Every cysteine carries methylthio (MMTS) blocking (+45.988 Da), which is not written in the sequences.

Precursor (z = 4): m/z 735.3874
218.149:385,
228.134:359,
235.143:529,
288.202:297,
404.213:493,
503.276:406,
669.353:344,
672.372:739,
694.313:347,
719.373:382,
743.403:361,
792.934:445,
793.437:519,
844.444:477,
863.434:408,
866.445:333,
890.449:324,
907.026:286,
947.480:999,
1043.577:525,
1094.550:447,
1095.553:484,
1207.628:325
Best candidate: KESNFLIDFLM[Oxidation]GGVSAAVAKTAASPIER (fairly high)
PTMs: oxidation on M11
Cleavages seen: 10 of 27
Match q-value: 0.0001
Species: Saccharomyces cerevisiae
What each peak is:
672.372	y6
743.403	y7 +A
844.444	y8 +T
1043.577	y10 +AK
792.934	y17^2
866.445	y18^2 +M[Oxidation]
719.373	b6
947.480	b8 +ID
1094.550	b9 +F
1207.628	b10 +L
863.434	b16^2
890.449	b17-NH3^2
793.437	y17^2 iso1
1095.553	b9 iso1

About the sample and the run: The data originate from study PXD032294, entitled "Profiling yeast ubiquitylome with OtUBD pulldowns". The sample comes from Saccharomyces cerevisiae. Recorded for this sample: material: whole cell lysate, affinity pulldown eluate; medium: YPD; time: mid-exponential phase. Cleavage enzyme: trypsin. The measurements were made on Q Exactive.